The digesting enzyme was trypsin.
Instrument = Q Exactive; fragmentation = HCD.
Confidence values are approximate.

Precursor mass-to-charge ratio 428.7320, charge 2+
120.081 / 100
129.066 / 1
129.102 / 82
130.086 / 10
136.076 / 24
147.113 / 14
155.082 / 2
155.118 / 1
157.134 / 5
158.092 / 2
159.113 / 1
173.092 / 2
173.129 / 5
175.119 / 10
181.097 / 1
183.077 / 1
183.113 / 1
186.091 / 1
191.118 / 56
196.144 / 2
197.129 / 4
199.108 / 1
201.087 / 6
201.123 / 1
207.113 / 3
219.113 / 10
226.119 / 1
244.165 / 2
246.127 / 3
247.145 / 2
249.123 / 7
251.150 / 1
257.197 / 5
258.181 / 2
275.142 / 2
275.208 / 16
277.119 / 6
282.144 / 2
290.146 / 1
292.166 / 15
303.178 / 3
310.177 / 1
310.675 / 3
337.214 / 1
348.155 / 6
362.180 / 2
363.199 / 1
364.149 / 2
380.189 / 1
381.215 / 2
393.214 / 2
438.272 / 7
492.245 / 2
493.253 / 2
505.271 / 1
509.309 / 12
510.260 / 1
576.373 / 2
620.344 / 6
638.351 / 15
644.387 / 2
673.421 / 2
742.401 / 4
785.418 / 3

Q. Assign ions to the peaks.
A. 120.081 is imm F | 129.102 is y1-H2O+ | 130.086 is y1-NH3+ | 136.076 is imm Y | 147.113 is y1+ | 173.092 is int EA-CO | 183.077 is int EA-H2O | 191.118 is a2+ | 201.087 is int EA | 219.113 is b2+ | 249.123 is int FE-CO | 257.197 is y2-H2O+ | 258.181 is y2-NH3+ | 275.208 is y2+ | 277.119 is int FE | 292.166 is int YK | 310.675 is y5-H2O++ | 348.155 is b3+ | 364.149 is int EAY | 393.214 is y6++ | 438.272 is y3+ | 492.245 is int EAYK | 509.309 is y4+ | 620.344 is y5-H2O+ | 638.351 is y5+ | 785.418 is y6+

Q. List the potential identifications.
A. AFEAYKK
Est. probability: 99%

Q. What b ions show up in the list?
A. b2 and b3.

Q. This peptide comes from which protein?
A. Conserved domain protein (TDE_1919, Q73LE6), residues 496 to 502.